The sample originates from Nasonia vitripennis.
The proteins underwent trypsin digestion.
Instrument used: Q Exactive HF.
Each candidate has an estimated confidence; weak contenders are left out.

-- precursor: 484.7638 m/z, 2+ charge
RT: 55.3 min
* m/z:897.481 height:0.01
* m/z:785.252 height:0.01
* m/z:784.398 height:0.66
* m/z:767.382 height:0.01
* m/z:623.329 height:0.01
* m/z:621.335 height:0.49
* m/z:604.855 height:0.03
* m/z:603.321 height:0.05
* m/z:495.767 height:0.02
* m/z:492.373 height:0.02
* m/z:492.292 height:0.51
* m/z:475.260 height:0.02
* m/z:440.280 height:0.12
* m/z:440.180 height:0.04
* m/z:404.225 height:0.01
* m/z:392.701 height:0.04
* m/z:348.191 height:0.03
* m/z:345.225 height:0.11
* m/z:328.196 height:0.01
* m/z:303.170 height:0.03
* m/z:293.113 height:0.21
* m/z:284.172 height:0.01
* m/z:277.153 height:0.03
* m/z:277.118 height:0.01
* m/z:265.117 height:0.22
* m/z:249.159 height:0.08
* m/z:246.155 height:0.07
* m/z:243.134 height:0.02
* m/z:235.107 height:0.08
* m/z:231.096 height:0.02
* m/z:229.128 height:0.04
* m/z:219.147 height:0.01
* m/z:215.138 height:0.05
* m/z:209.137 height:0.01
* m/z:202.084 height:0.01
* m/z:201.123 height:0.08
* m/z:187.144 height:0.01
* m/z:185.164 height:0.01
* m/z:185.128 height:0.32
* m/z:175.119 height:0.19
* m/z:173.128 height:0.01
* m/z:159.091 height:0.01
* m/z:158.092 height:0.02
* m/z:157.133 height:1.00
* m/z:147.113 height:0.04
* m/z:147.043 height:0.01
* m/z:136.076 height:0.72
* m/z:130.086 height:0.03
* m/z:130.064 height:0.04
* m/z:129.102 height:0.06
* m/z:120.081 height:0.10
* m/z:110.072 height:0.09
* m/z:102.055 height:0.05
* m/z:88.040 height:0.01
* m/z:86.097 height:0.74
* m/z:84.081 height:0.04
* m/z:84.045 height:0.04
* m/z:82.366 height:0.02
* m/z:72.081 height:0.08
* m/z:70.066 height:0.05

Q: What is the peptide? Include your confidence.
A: ALYEFVAR 99%

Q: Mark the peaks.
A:
| m/z | ion |
|---|---|
| 72.08 | V immonium |
| 84.05 | E-H2O immonium |
| 86.10 | L/I immonium |
| 102.06 | E immonium |
| 120.08 | F immonium |
| 136.08 | Y immonium |
| 157.13 | a2 |
| 158.09 | y1-NH3 |
| 175.12 | y1 |
| 185.13 | b2 |
| 229.13 | y2-NH3 |
| 246.16 | y2 |
| 249.16 | int LY-CO |
| 265.12 | int YE-CO |
| 277.12 | int EF |
| 277.15 | int LY |
| 293.11 | int YE |
| 328.20 | y3-NH3 |
| 345.23 | y3 |
| 348.19 | b3 |
| 392.70 | y6^2 |
| 440.18 | int YEF |
| 492.29 | y4 |
| 603.32 | y5-H2O |
| 621.34 | y5 |
| 784.40 | y6 |
| 897.48 | y7 |

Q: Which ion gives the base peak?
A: What appears at m/z 157.133 is a2, namely the first 2 residues (AL), charge 1+, minus CO.

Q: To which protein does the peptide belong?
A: Intersectin-1 (A0A7M7QKQ7), residues 881 to 888 (other genes whose proteins hold it: 16).

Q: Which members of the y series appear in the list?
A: y1, y2, y3, y4, y5, y6 and y7.